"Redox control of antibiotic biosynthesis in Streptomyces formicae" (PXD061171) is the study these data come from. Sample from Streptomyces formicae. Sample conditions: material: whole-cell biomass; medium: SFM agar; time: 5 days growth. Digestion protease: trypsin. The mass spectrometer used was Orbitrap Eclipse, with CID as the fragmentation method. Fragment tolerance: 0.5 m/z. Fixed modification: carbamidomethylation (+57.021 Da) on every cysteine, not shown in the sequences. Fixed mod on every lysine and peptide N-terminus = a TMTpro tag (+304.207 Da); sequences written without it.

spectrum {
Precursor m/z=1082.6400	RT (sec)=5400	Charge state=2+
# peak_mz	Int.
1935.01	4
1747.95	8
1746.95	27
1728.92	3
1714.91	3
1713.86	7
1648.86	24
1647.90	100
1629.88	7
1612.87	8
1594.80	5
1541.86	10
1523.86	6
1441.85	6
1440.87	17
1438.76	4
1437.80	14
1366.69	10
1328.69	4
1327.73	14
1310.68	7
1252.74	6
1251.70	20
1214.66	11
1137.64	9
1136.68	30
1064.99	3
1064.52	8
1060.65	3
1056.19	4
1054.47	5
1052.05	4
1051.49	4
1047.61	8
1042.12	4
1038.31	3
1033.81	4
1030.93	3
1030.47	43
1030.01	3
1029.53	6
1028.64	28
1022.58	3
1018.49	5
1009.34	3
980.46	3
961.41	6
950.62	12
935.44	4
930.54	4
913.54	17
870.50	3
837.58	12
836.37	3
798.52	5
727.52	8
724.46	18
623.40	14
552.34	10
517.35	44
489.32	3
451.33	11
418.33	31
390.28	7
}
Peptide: IVPLADDGELLTATK [99%]
Molecular formula: C85[13C]14H168N18[15N]4O30; Explained intensity: 81%; Species: Streptomyces formicae
Peak labels:
- a1, 390.28
- b1, 418.33
- y1, 451.33
- a2, 489.32
- b2, 517.35
- y2, 552.34
- y3, 623.40
- y4, 724.46
- b4, 727.52
- b5, 798.52
- y5, 837.58
- b6, 913.54
- y6, 950.62
- b7, 1028.64
- b7 iso1, 1029.53
- y8, 1136.68
- y8 iso1, 1137.64
- b9, 1214.66
- y9, 1251.70
- y9 iso1, 1252.74
- b10-NH3, 1310.68
- b10, 1327.73
- b10 iso1, 1328.69
- y10, 1366.69
- y11, 1437.80
- y11 iso1, 1438.76
- b11, 1440.87
- b11 iso1, 1441.85
- b12-H2O, 1523.86
- b12, 1541.86
- b13-H2O, 1594.80
- b13, 1612.87
- y13-H2O, 1629.88
- y13, 1647.90
- y13 iso1, 1648.86
- b14, 1713.86
- b14 iso1, 1714.91
- y14-H2O, 1728.92
- y14, 1746.95
- y14 iso1, 1747.95